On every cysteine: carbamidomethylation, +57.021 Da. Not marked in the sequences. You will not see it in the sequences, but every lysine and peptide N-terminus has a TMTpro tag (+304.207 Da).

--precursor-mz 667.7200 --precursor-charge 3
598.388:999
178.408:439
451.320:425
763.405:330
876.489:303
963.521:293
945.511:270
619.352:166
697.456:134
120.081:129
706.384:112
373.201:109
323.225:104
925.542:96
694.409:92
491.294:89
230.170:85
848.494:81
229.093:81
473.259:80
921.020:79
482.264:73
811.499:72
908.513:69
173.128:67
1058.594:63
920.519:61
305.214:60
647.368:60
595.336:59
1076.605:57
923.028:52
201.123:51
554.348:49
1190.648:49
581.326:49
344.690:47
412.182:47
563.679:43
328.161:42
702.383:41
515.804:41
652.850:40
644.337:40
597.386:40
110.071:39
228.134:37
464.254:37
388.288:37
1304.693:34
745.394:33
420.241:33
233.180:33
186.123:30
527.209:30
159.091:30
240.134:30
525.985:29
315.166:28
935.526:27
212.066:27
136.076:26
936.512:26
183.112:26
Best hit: WQSGLSINNVFK
Probability: 0.99
Modified residues: only the fixed ones
Calculated mass: 2000.1340 Da
Mass error: +2.1 ppm
Matched intensity: 67%
From protein: Fidgetin-like protein 1 (FIGNL1, Q6PIW4)
Position in protein: 100-111
Protein's organism: Homo sapiens
Assigned peaks: y1 at 451.32, y2 at 598.39, y3 at 697.46, y4 at 811.50, y5 at 925.54, b1 at 491.29, b2 at 619.35, b3 at 706.38, b4 at 763.41, b5 at 876.49, b6 at 963.52, b7 at 1076.61, b8 at 1190.65, b9 at 1304.69, y5-NH3 at 908.51, b4-H2O at 745.39, b6-H2O at 945.51, b7-H2O at 1058.59, a5 at 848.49, a6 at 935.53, int(LS-CO) at 173.13, int(LS-H2O) at 183.11, int(LS) at 201.12, int(IN) at 228.13, int(NN) at 229.09, int(SIN) at 315.17, int(NNV) at 328.16, imm. F at 120.08, imm. W at 159.09, intact tag at 305.21

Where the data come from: This one is from Homo sapiens. Sample conditions: strain: HCT116; material: cell lysate; extract: soluble fraction after 48-58 °C heat gradient; multiplexed treatments: water control, O-acetyl-ADP-ribose, ADP-ribose, nicotinamide, NAD, AMP (1 mM each). Digest: trypsin. Acquisition: HCD on Orbitrap Fusion Lumos.